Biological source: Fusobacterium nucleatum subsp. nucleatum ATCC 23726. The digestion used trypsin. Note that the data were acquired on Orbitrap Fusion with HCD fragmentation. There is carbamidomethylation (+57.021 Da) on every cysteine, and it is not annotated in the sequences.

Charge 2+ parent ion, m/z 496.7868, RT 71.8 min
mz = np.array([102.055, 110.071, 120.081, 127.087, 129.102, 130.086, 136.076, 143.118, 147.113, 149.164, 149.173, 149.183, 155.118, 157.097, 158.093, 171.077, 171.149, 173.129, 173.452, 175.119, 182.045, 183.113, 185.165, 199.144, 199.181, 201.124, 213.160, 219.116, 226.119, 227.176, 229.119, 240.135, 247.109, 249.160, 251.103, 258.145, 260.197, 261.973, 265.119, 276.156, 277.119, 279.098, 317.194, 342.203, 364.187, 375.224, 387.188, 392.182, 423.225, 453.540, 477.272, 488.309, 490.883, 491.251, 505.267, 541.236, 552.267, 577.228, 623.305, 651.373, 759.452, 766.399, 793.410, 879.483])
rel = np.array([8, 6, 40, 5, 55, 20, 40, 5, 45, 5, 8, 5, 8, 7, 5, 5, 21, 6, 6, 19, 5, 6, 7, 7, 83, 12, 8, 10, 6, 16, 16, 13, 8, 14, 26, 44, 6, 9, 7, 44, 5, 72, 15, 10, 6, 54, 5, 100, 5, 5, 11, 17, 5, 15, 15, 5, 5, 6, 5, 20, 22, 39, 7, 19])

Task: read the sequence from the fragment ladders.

The uncharged mass of the precursor at m/z 496.7868 (2+) is 991.559 Da.

In the y series, reading runs from the C-terminus and begins at water plus a proton (19.018):
y1 147.113: +128.095 = K
y2 276.156: +129.043 = E
y3 375.224: +99.068 = V
y4 488.309: +113.085 = L/I
y5 651.373: +163.064 = Y
y6 766.399: +115.026 = D
y7 879.483: +113.084 = L/I
MH+ exceeds the last y ion by 113.08, corresponding to L/I

The b ladder begins at 1.007 (a proton) and is read from the N-terminus:
b2 227.176: +226.169 = a gap consistent with L/I + L/I
b3 342.203: +115.027 = D
b4 505.267: +163.064 = Y

Match = ILDYIVEK, mass (calc.) = 991.559 Da. Note that the steps do not separate L from I.

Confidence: 99%
Peak annotations:
y1: 147.113
y2: 276.156
y3: 375.224
y4: 488.309
y5: 651.373
y6: 766.399
y7: 879.483
b2: 227.176
b3: 342.203
b4: 505.267
y1-H2O: 129.102
y1-NH3: 130.086
y2-H2O: 258.145
a2: 199.181
a4: 477.272
internal IV-CO: 185.165
internal LD-CO: 201.124
internal IV: 213.160
internal LD: 229.119
internal DY-CO: 251.103
internal DY: 279.098
internal LDY: 392.182
internal DYIV: 491.251
immonium E: 102.055
immonium Y: 136.076